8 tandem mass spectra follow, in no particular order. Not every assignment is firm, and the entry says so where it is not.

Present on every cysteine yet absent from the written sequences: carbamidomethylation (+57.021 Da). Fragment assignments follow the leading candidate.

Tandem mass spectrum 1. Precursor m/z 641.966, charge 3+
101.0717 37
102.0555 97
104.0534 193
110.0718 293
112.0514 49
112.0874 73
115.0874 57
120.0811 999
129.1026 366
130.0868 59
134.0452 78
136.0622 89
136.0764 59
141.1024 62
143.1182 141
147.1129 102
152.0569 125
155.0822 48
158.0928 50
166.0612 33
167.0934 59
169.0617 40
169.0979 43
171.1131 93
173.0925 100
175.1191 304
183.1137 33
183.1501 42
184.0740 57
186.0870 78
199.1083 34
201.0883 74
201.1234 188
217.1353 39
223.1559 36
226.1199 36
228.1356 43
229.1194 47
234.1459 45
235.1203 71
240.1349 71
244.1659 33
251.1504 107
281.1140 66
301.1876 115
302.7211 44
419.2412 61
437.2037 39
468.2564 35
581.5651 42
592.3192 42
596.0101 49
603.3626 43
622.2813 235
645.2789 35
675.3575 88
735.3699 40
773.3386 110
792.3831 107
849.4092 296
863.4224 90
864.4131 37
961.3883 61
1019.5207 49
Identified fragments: 175.1191 y(1) +R, 437.2037 y(3) +MM, 622.2813 y(5) +GQ, 735.3699 y(6) +I, 792.3831 y(7) +G, 849.4092 y(8) +G, 1019.5207 y(10) +GL, 251.1504 b(2) +HL, 645.2789 b(6), 773.3386 b(8) +AG, 961.3883 b(10) +MG, 158.0928 y(1)-NH3, 419.2412 b(4)-H3PO4, 675.3575 b(8)-H3PO4, 863.4224 b(10)-H3PO4, 223.1559 a(2), 186.0870 internal GAG, 228.1356 internal VAG, 101.0717 immonium Q, 104.0534 immonium M, 110.0718 immonium H, 112.0874 immonium R-NH3, 864.4131 b(10)-H3PO4 isotope
Best candidate: HLS(+79.97)VAGAGMGLGGIGQMMR isolated at M+1 (0.99)
Mods: phosphorylation on S3 | Theoretical neutral mass: 1921.8726 Da | Order not fixed by the main ion series: H1-L2, S3-G6, A7-G8, G15-Q16

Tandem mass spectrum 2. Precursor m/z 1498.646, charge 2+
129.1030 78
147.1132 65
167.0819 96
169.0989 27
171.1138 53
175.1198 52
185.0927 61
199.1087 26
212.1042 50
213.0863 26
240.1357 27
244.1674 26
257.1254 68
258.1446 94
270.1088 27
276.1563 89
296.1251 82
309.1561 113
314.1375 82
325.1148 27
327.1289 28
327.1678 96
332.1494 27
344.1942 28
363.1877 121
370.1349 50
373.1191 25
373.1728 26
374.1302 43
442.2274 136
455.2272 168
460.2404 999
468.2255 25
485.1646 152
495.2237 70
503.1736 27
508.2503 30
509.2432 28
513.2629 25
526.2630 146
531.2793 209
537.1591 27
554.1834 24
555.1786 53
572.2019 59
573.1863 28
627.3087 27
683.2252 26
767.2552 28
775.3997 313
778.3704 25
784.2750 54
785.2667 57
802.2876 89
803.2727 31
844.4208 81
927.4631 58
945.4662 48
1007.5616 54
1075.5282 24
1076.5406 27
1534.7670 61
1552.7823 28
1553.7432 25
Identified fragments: none
Best candidate: none found

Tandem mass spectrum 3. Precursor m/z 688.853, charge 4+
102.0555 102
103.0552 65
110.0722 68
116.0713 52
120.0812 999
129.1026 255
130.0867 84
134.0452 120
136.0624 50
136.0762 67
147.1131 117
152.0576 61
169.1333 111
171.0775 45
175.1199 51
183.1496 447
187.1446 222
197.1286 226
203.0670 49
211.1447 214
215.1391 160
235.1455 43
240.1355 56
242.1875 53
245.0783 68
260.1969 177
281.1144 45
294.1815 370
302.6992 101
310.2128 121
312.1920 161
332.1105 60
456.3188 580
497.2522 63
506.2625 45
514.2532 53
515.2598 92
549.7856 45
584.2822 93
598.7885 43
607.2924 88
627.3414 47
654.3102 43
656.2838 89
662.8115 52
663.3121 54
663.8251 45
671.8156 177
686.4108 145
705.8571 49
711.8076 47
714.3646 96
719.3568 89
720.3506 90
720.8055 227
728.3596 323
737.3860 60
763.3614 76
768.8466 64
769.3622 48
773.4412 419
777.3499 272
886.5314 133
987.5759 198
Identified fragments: none
Best candidate: no confident match

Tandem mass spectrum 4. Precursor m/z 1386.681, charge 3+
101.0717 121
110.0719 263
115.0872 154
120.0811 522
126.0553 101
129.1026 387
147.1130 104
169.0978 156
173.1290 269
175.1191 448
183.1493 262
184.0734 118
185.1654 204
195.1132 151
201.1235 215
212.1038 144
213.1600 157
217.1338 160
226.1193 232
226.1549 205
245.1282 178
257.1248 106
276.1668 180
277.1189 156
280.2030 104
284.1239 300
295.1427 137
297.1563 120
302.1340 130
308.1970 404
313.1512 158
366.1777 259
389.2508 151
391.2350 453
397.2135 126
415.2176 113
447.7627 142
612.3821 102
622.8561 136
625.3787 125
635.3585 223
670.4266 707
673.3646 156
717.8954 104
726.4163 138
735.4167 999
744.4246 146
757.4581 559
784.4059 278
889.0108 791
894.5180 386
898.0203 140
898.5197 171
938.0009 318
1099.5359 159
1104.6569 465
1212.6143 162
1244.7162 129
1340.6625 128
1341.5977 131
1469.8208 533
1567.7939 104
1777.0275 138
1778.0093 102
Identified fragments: none
Best candidate: unidentified

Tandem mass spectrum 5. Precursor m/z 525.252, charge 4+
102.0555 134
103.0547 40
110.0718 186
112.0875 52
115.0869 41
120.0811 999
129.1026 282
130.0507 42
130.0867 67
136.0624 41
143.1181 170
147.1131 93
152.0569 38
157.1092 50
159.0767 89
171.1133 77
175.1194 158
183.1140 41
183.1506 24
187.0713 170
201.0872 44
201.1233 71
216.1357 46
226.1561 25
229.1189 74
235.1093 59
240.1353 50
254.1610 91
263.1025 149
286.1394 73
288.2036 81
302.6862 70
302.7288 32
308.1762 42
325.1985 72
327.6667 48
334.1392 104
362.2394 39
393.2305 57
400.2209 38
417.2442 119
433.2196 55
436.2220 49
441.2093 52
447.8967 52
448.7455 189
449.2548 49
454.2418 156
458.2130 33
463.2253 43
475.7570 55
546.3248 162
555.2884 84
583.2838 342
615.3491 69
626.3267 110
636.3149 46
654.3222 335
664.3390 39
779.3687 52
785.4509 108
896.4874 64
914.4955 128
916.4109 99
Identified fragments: 147.1131 y(1) +K, 362.2394 y(3) +SK, 546.3248 y(5) +PS, 254.1610 b(2) +RP, 325.1985 b(3) +A, 454.2418 b(4) +E, 583.2838 b(5) +E, 654.3222 b(6) +A, 327.6667 b(6)++, 916.4109 b(8) +FD, 129.1026 y(1)-H2O, 130.0867 y(1)-NH3, 216.1357 y(4)-H2O++, 615.3491 y(6)-H3PO4, 785.4509 y(8)-H3PO4, 393.2305 y(8)-H3PO4++, 914.4955 y(9)-H3PO4, 308.1762 b(3)-NH3, 636.3149 b(6)-H2O, 555.2884 a(5), 626.3267 a(6), 143.1181 internal AV-CO, 159.0767 internal DA-CO, 171.1133 internal AV, 187.0713 internal DA, 201.0872 internal AE, 201.1233 internal VE-CO, 229.1189 internal VE, 235.1093 internal FD-CO, 263.1025 internal FD, 286.1394 internal DAV, 334.1392 internal AFD, 400.2209 internal PSSK, 102.0555 immonium E, 112.0875 immonium R-NH3, 120.0811 immonium F
Best candidate: RPAEEAFDAVEGLS(+79.97)PSSKK (0.99)
Mods: phosphorylation on S14 | Theoretical neutral mass: 2096.9780 Da | Order not fixed by the main ion series: R1-P2, F7-D8, A9-S14, P15-S16, S17-K18

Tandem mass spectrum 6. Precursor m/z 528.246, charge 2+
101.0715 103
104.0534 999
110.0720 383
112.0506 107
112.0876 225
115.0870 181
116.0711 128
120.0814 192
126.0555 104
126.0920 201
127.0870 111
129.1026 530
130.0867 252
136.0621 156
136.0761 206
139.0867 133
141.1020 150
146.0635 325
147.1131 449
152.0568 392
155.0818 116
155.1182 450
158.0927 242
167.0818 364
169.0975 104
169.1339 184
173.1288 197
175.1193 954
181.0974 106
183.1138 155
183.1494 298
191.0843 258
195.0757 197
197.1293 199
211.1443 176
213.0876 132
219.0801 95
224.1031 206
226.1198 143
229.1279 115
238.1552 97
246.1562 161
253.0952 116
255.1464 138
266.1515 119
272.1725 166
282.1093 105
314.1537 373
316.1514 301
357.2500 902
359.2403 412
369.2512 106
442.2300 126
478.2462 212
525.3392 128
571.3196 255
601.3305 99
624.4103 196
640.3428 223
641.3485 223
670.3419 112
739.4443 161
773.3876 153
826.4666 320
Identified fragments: 147.1131 y(1) +K, 357.2500 y(3) +PI, 219.0801 b(2) +MS, 129.1026 y(1)-H2O, 130.0867 y(1)-NH3, 525.3392 y(5)-H3PO4, 624.4103 y(6)-H3PO4, 739.4443 y(7)-H3PO4, 826.4666 y(8)-H3PO4, 191.0843 a(2), 104.0534 immonium M
Best candidate: MSDVS(+79.97)VPIK (0.99)
Mods: phosphorylation on S5 | Theoretical neutral mass: 1054.4770 Da | Order not fixed by the main ion series: M1-S2, D3-V6, P7-I8

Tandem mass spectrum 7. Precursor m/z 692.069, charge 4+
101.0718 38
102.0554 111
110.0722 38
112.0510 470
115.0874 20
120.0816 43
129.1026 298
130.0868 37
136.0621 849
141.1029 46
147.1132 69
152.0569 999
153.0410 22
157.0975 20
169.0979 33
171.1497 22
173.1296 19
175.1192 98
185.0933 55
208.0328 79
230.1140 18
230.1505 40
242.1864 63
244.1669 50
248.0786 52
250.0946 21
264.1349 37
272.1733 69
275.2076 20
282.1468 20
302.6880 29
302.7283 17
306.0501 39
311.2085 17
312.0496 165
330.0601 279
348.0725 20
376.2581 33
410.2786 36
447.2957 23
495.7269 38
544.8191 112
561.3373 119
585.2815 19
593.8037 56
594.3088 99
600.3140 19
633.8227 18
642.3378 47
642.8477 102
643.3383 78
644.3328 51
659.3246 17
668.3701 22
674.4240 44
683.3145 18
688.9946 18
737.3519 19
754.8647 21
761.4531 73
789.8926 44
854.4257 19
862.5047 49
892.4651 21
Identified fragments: none
Best candidate: none found

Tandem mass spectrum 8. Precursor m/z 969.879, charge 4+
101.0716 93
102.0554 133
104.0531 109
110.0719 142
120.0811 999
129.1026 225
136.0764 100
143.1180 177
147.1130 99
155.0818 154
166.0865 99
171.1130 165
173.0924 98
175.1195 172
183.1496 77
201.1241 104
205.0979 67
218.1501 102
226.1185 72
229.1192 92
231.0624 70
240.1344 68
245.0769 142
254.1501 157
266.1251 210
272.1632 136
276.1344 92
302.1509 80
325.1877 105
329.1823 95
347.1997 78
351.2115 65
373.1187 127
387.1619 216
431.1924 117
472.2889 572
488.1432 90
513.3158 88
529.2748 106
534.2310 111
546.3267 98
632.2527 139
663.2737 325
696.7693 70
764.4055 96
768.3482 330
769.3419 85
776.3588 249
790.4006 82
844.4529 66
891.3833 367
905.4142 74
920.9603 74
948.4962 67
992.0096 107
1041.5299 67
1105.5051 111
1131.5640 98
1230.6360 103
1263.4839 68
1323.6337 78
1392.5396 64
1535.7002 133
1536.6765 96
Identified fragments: none
Best candidate: unknown

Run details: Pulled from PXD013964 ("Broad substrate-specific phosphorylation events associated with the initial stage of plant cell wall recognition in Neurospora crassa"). organism=Neurospora crassa. Measured on Q Exactive.